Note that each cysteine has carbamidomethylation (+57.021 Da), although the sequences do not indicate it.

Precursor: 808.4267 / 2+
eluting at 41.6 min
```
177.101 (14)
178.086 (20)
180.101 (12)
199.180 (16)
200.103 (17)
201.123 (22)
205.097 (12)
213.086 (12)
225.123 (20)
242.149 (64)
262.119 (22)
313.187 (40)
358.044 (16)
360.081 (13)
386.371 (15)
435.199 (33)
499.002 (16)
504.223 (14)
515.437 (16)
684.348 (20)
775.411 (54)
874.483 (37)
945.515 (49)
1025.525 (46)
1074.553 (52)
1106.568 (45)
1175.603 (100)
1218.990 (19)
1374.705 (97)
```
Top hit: LQAQTEAVNLLCGAK (firm, 99%)
Monoisotopic mass: 1614.8399 Da
Explained intensity: 64%
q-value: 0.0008
Observed mass: 1614.839 Da
Annotated peaks: 200.103 int. QA, 201.123 y2-NH3, 225.123 b2-NH3, 242.149 b2, 313.187 b3, 435.199 y4, 775.411 y7, 874.483 y8, 945.515 y9, 1074.553 y10, 1175.603 y11, 1374.705 y13

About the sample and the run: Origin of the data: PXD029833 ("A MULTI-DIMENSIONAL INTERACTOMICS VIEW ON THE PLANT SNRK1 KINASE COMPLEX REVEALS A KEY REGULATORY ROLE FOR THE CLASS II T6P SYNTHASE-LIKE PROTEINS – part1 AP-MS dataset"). The sample was sourced from Arabidopsis thaliana. The proteins underwent trypsin digestion.